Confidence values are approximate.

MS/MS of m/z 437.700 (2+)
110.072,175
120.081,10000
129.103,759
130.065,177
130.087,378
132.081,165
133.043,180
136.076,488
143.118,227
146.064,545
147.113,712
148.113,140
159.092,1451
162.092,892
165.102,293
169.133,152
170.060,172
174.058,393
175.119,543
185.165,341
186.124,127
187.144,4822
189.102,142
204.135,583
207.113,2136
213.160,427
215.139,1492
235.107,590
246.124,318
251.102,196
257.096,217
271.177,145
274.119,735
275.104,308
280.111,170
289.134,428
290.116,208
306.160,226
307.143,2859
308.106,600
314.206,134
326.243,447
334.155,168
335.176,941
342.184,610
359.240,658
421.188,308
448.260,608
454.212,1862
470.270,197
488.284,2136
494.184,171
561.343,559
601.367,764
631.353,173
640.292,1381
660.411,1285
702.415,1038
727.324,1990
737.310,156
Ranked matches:
- FSWFC[+57.0215]K, 98%
Mods: carbamidomethylation on C5 | Share of listed intensity explained: 55% | Bonds covered: 5 of 5 | Protein: Coiled-coil domain-containing protein 8 (CCDC8, Q9H0W5) | Protein's organism: Homo sapiens | Precursor neutral mass: 873.385 Da | Order taken from the database: none
Matched peaks:
110.072,175 [unassigned]
120.081,10000 [immonium F]
129.103,759 [y1-H2O]
130.065,177 [unassigned]
130.087,378 [y1-NH3]
132.081,165 [unassigned]
133.043,180 [immonium C(cam)]
136.076,488 [unassigned]
143.118,227 [unassigned]
146.064,545 [unassigned]
147.113,712 [y1]
148.113,140 [unassigned]
159.092,1451 [immonium W]
162.092,892 [unassigned]
165.102,293 [unassigned]
169.133,152 [unassigned]
170.060,172 [unassigned]
174.058,393 [unassigned]
175.119,543 [unassigned]
185.165,341 [unassigned]
186.124,127 [unassigned]
187.144,4822 [unassigned]
189.102,142 [unassigned]
204.135,583 [unassigned]
207.113,2136 [a2]
213.160,427 [unassigned]
215.139,1492 [unassigned]
235.107,590 [b2]
246.124,318 [int SW-CO]
251.102,196 [unassigned]
257.096,217 [unassigned]
271.177,145 [unassigned]
274.119,735 [int SW]
275.104,308 [unassigned]
280.111,170 [int FC[+57.0215]-CO]
289.134,428 [y2-H2O]
290.116,208 [y2-NH3]
306.160,226 [int WF-CO]
307.143,2859 [y2]
308.106,600 [int FC[+57.0215]]
314.206,134 [unassigned]
326.243,447 [unassigned]
334.155,168 [int WF]
335.176,941 [unassigned]
342.184,610 [unassigned]
359.240,658 [unassigned]
421.188,308 [b3]
448.260,608 [unassigned]
454.212,1862 [y3]
470.270,197 [unassigned]
488.284,2136 [unassigned]
494.184,171 [int WFC[+57.0215]]
561.343,559 [unassigned]
601.367,764 [unassigned]
631.353,173 [unassigned]
640.292,1381 [y4]
660.411,1285 [unassigned]
702.415,1038 [unassigned]
727.324,1990 [y5]
737.310,156 [unassigned]

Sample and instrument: This sample is of Homo sapiens origin. Conditions of this sample: strain: HEK293T; material: cells; method: Q Exactive, data-dependent MS/MS. Digestion of the proteins employed trypsin. Fragmented by HCD.